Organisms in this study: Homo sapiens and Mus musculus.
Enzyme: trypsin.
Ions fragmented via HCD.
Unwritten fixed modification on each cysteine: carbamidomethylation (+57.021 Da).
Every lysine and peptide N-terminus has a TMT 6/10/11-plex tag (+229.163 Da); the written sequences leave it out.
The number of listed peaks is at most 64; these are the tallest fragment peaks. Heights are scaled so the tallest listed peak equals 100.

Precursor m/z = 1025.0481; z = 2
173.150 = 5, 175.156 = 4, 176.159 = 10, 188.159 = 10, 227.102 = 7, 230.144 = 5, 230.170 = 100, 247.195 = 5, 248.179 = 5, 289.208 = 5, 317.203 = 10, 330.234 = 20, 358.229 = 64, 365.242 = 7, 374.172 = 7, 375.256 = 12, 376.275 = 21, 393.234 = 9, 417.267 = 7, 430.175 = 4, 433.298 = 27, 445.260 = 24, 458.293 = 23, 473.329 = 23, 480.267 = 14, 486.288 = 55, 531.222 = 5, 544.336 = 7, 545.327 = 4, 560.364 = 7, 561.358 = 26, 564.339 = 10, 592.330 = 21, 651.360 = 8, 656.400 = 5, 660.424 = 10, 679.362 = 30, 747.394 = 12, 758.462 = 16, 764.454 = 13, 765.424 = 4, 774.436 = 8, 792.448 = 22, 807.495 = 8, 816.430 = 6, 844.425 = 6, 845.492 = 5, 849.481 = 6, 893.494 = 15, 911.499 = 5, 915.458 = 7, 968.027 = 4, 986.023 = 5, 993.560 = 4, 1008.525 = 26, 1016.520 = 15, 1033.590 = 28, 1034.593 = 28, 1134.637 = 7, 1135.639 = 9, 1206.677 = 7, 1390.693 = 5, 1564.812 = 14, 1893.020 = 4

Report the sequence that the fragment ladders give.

The 2+ precursor ion, m/z 1025.0481, has neutral mass 2048.082 Da.

Series: y; read from: C-terminus; start: water plus a proton (19.018):
y1 376.275: +357.257 = K(+229.16)
y2 433.298: +57.023 = G
y3 561.358: +128.060 = Q
y4 660.424: +99.066 = V
y5 807.495: +147.071 = F
y7 1033.590: +226.095 = a gap that may be E + P (this step gives no order)
y8 1134.637: +101.047 = T
Taking the last y ion from MH+ leaves 914.45 = an unassigned stretch

b-ion series, N-terminus onward, starting at 1.007 (a proton):
b1 358.229: +357.222 = Q with the terminal +229.16
b2 486.288: +128.059 = Q
b? 844.425: +358.137 = an unassigned stretch
b? 915.458: +71.033 = A

These steps get as far as QQ[358.137 Da]AT[226.095 Da]FVQGK, leaving the gaps open.

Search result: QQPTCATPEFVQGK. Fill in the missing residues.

The gap of 358.137 is PTC[+57.0215], calculated 358.131.
The gap of 226.095 is PE, calculated 226.095.
Whole peptide: calculated 2048.077 Da, measured 2048.082.

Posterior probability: 0.99
Ions assigned: 230.170 -> intact tag | 330.234 -> a1 | 358.229 -> b1 | 374.172 -> internal PEF | 376.275 -> y1 | 430.175 -> internal PTCA | 433.298 -> y2 | 458.293 -> a2 | 486.288 -> b2 | 531.222 -> internal PTCAT | 544.336 -> y3-NH3 | 561.358 -> y3 | 660.424 -> y4 | 807.495 -> y5 | 816.430 -> a5 | 844.425 -> b5 | 915.458 -> b6 | 1033.590 -> y7 | 1034.593 -> y7 M+1 | 1134.637 -> y8 | 1135.639 -> y8 M+1